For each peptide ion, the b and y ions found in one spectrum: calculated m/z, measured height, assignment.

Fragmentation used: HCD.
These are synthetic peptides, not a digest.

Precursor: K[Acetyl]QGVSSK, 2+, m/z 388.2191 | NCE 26
147.113/639 (y1);234.145/160 (y2);299.171/290 (b2);303.166/40 (y6(2+));321.177/220 (y3);
420.245/40 (y4);455.261/90 (b4);477.267/999 (y5);605.325/450 (y6)

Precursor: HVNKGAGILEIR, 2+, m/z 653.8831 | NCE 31
175.119/71 (y1);237.135/714 (b2);288.203/250 (y2);351.178/54 (b3);417.246/18 (y3);
478.798/36 (y9(2+));479.272/71 (b4);530.330/36 (y4);535.819/71 (y10(2+));585.354/125 (y11(2+));
607.331/36 (b6);700.435/107 (y6);771.472/71 (y7);828.494/446 (y8);956.589/178 (y9);
1019.563/71 (b10);1070.632/999 (y10);1169.700/143 (y11)

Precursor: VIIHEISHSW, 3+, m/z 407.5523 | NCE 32
205.097/939 (y1);213.160/150 (b2);292.129/709 (y2);429.188/270 (y3);448.206/999 (y7(2+));
504.749/220 (y8(2+));516.220/220 (y4);629.304/260 (y5);758.347/400 (y6);895.406/230 (y7)

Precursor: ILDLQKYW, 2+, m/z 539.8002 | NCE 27
205.097/310 (y1);227.175/420 (b2);342.202/250 (b3);368.160/70 (y2);455.286/20 (b4);
483.258/40 (y7(2+));496.255/180 (y3);583.345/40 (b5);624.314/170 (y4);711.440/30 (b6);
737.398/150 (y5);852.425/999 (y6);874.503/240 (b7);965.509/330 (y7)

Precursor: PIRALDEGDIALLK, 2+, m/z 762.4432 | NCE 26
147.113/979 (y1);260.197/999 (y2);367.245/70 (b3);373.281/639 (y3);444.318/80 (y4);
484.246/220 (b9(2+));540.788/340 (b10(2+));557.402/370 (y5);576.306/709 (b11(2+));632.848/420 (b12(2+));
666.393/639 (b6);689.390/80 (b13(2+));795.436/80 (b7);858.493/350 (y8);967.484/619 (b9);
1080.568/110 (b10)

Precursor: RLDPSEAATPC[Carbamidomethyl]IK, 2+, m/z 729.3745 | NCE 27
147.113/120 (y1);260.197/130 (y2);385.219/999 (b3);471.238/120 (b9(2+));517.280/549 (y4);
618.328/50 (y5);656.322/50 (b12(2+));698.347/90 (b6);760.402/80 (y7);769.384/50 (b7);
840.421/130 (b8);941.469/549 (b9);1073.530/739 (y10);1198.552/140 (b11);1311.636/100 (b12)

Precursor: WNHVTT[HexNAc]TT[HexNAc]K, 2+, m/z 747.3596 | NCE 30
147.113/170 (y1);301.130/300 (b2);438.188/999 (b3);451.240/290 (y2);537.257/799 (b4);
597.298/250 (y7(2+));638.305/340 (b5);942.432/210 (b6);1056.531/50 (y6);1193.590/50 (y7)